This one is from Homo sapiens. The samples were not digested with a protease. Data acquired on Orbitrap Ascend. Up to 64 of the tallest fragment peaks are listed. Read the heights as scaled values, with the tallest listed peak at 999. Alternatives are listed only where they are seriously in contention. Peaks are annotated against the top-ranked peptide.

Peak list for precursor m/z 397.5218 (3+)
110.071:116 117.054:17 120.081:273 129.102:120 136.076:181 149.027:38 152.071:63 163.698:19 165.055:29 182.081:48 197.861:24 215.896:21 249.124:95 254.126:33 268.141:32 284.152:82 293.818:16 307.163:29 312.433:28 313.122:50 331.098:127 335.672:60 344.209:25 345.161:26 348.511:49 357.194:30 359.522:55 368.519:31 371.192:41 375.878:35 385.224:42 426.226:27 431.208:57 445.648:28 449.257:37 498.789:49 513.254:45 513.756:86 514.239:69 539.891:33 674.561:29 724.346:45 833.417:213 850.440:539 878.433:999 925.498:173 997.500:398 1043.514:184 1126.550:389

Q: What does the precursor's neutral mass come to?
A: 1189.544 Da, from (m/z − 1.00728) × 3.

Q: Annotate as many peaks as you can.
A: y2 (313.122) | b4 (514.239) | b5(2+) (335.672) | b6(2+) (371.192) | b7 (878.433) | b8(2+) (513.254) | y2-64 (249.124) | b2-17 (254.126) | b6-17 (724.346) | b7-17(2+) (431.208) | a7 (850.440) | H immonium (110.071) | F immonium (120.081)

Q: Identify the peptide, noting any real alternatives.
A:
* NRQDRAHFM(+15.99) | 99%

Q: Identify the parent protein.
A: Dual oxidase 2 (DUOX2, Q9NRD8), residues 1534 to 1542.